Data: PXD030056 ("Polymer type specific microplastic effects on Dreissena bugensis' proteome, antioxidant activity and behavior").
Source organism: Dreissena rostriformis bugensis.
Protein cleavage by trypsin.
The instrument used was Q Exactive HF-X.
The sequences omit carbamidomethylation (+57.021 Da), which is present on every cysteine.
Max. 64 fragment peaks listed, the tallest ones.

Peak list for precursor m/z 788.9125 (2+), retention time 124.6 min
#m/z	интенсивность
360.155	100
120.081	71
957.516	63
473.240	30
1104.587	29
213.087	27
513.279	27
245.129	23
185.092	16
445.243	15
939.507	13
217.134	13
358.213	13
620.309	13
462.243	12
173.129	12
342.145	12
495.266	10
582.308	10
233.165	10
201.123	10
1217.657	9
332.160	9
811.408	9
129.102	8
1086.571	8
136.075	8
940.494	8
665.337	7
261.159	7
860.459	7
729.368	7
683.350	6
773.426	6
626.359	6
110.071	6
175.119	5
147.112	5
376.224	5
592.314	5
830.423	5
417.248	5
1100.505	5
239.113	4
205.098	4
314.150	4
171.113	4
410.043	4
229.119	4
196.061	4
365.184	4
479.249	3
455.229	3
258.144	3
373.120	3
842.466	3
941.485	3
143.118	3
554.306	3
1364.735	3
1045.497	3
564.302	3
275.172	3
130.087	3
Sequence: DPFLFPSFIHTQK
Estimated confidence: secure, 99%
Could also be: -
Monoisotopic mass: 1575.8086 Da
Error: +1.2 ppm
Bond coverage: 11 of 12
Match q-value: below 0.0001
Protein match: Catalase (DPMN_042143, A0A9D4HWP6)
Precursor neutral mass: 1575.810 Da
Residues whose order the peaks leave open: D1-P2
Labelled peaks: 147.112 is y_1; 275.172 is y_2; 376.224 is y_3; 513.279 is y_4; 626.359 is y_5; 773.426 is y_6; 860.459 is y_7; 957.516 is y_8; 1104.587 is y_9; 1217.657 is y_10; 1364.735 is y_11; 213.087 is b_2; 360.155 is b_3; 473.240 is b_4; 620.309 is b_5; 129.102 is y_1-H2O; 130.087 is y_1-NH3; 258.144 is y_2-NH3; 358.213 is y_3-H2O; 495.266 is y_4-H2O; 939.507 is y_8-H2O; 940.494 is y_8-NH3; 1086.571 is y_9-H2O; 342.145 is b_3-H2O; 455.229 is b_4-H2O; 185.092 is a_2; 332.160 is a_3; 445.243 is a_4; 592.314 is a_5; 217.134 is internal PF-CO; 233.165 is internal FL-CO; 239.113 is internal HT; 245.129 is internal PF; 261.159 is internal FL; 582.308 is internal PSFIH; 683.350 is internal PSFIHT; 110.071 is Imm-H; 120.081 is Imm-F